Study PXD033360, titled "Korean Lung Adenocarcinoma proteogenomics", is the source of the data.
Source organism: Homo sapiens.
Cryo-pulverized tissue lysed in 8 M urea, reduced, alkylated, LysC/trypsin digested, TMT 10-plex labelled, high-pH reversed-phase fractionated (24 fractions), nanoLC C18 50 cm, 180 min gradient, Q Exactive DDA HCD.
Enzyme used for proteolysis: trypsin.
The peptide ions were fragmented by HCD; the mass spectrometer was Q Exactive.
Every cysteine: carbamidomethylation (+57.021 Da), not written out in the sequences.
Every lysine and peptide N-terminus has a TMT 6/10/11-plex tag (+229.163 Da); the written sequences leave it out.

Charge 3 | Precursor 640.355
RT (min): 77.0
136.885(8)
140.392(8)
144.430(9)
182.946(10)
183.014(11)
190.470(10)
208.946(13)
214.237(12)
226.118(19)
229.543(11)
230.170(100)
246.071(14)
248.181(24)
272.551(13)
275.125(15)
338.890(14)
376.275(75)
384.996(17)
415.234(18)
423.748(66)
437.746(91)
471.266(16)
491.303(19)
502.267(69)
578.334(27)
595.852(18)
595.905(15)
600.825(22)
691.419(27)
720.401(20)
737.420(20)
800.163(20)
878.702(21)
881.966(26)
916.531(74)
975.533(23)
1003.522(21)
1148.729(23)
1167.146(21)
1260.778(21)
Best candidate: DRVHHEPQLSDK
Assignment confidence: 99%
Modified residues: only the fixed ones | Calculated monoisotopic mass: 1918.0427 Da | Bonds covered: 7 of 11 | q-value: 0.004 | Taxon: Homo sapiens | Observed mass: 1918.043 Da | Residues whose order the peaks leave open: D1-H4, P7-Q8
Annotated peaks: {"376.28": "y(1)+", "491.30": "y(2)+", "578.33": "y(3)+", "691.42": "y(4)+", "916.53": "y(6)+", "737.42": "b(4)+", "437.75": "b(5)++", "1003.52": "b(6)+", "502.27": "b(6)++", "720.40": "b(4)-NH3+", "975.53": "a(6)+", "226.12": "internal-PQ", "275.13": "internal-HH", "230.17": "tag ion"}